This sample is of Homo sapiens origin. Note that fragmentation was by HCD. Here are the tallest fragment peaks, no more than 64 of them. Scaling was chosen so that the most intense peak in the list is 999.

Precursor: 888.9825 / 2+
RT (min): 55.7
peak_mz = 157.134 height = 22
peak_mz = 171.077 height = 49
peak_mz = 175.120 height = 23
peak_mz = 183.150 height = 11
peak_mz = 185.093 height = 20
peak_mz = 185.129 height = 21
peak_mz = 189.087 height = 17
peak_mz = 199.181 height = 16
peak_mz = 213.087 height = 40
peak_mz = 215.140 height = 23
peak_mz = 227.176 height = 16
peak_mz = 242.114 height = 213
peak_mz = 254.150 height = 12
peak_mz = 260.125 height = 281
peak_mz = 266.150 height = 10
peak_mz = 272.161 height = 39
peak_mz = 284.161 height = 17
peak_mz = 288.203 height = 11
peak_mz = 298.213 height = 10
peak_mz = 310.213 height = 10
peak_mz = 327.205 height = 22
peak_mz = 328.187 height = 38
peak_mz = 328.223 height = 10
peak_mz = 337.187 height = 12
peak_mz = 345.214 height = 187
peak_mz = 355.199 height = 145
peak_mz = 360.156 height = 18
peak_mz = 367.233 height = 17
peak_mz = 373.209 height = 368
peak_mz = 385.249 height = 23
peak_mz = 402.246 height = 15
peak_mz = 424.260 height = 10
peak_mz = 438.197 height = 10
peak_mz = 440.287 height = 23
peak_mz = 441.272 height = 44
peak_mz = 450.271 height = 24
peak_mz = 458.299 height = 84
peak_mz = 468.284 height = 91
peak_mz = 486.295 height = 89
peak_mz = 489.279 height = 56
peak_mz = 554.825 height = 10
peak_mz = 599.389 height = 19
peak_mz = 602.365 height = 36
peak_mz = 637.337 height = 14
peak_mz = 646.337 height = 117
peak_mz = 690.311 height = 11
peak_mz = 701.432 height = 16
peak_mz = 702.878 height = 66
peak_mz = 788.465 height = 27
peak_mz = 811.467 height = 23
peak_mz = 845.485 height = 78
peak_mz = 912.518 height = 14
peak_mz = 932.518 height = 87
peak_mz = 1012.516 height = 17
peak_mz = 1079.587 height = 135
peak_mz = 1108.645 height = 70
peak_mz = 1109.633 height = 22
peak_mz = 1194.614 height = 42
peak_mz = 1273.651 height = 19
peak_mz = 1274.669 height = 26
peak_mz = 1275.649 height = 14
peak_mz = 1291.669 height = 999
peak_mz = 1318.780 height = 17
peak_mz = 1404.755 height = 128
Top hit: TSAILPDFSGSVISNIR
Certainty: confident
Chemical formula: C78H129N21O26
Explained intensity: 87%
Bonds covered: 15 of 16
Taxon: Homo sapiens
Residues the ladder does not order: T1-S2
Assigned peaks: 175.120 y1 | 288.203 y2 | 402.246 y3 | 489.279 y4 | 602.365 y5 | 701.432 y6 | 788.465 y7 | 845.485 y8 | 932.518 y9 | 1079.587 y10 | 1194.614 y11 | 1291.669 y12 | 646.337 y12^2+ | 1404.755 y13 | 702.878 y13^2+ | 189.087 b2 | 260.125 b3 | 373.209 b4 | 486.295 b5 | 1273.651 y12-18 | 637.337 y12-18^2+ | 171.077 b2-18 | 242.114 b3-18 | 355.199 b4-18 | 468.284 b5-18 | 345.214 a4 | 458.299 a5 | 157.134 internal AI-28 | 185.093 internal PD-28 | 185.129 internal AI | 199.181 internal IL-28 | 213.087 internal PD | 227.176 internal IL | 254.150 internal SAI-18 | 272.161 internal SAI | 298.213 internal AIL | 360.156 internal PDF | 385.249 internal SAIL